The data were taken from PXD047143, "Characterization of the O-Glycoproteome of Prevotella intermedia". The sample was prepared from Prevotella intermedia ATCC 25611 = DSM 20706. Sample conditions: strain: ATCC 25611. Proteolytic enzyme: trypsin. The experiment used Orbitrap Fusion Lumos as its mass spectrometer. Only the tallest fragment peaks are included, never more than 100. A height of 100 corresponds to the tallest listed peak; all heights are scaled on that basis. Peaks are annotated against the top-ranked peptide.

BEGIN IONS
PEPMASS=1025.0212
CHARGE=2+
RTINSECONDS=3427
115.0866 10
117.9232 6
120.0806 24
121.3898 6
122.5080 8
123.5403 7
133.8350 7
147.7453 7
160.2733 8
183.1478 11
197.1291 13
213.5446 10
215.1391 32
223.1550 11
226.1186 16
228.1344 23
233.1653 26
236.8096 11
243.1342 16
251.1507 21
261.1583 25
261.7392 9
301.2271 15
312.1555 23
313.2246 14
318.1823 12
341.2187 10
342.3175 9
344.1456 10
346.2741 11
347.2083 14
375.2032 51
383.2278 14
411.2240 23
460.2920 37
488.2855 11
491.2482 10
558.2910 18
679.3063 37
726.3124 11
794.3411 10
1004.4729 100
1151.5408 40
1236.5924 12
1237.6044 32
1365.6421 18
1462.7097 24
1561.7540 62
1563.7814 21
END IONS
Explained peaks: 491.2482 = y4, 679.3063 = y6 +GM, 794.3411 = y7 +D, 1004.4729 = y9 +PI, 1151.5408 = y10 +F, 1365.6421 = y12 +DV, 1561.7540 = y14 +PV, 261.1583 = b2 +FL, 318.1823 = b3 +G, 375.2032 = b4 +G, 488.2855 = b5 +I, 233.1653 = a2, 347.2083 = a4, 460.2920 = a5, 197.1291 = internal PV, 228.1344 = internal LGG, 312.1555 = internal PVD, 341.2187 = internal LGGI, 411.2240 = internal PVDV, 558.2910 = internal PVDVF, 120.0806 = immonium F
Proposed peptide: FLGGIPVDVFPIDGMTENK
Conf.: very high, 99%
Other contenders: none found
Mods: none; Formula: C94H145N21O28S; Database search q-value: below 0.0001; Precursor neutral mass: 2048.028 Da; Stretches of unproven order: F1-L2, P6-V7, D8-V9, P11-I12, G14-M15, T16-K19